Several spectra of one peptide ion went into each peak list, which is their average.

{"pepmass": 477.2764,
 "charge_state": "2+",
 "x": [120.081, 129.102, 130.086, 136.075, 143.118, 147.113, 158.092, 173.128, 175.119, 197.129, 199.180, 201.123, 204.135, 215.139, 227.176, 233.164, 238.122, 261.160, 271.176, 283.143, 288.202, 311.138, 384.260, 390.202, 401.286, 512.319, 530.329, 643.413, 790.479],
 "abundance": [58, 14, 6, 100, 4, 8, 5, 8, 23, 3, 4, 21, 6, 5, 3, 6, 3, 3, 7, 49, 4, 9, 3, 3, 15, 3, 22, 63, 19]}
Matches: {"YFLELIR": "99%"}
Chemical formula: C47H72N10O11; Calculated mass: 952.5382 Da; Intensity explained: 83%; Bond coverage: 6 of 6; Protein match: DNA polymerase III subunit alpha (dnaE, P10443); Position in protein: 166-172; Taxon: Escherichia coli; Residues the ladder does not order: none
Fragment ions: imm Y = 136.075 | y5 = 643.413 | imm F = 120.081 | a2 = 283.143 | y1 = 175.119 | y4 = 530.329 | y6 = 790.479 | y3 = 401.286 | b2 = 311.138 | y2-NH3 = 271.176 | internal-FL-CO = 233.164 | y1-NH3 = 158.092 | y2 = 288.202 | internal-LI-CO = 199.180 | y3-NH3 = 384.260 | internal-FL = 261.160 | internal-FLE = 390.202 | y4-H2O = 512.319 | internal-LI = 227.176

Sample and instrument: Origin (species): Escherichia coli. Fragmentation: HCD.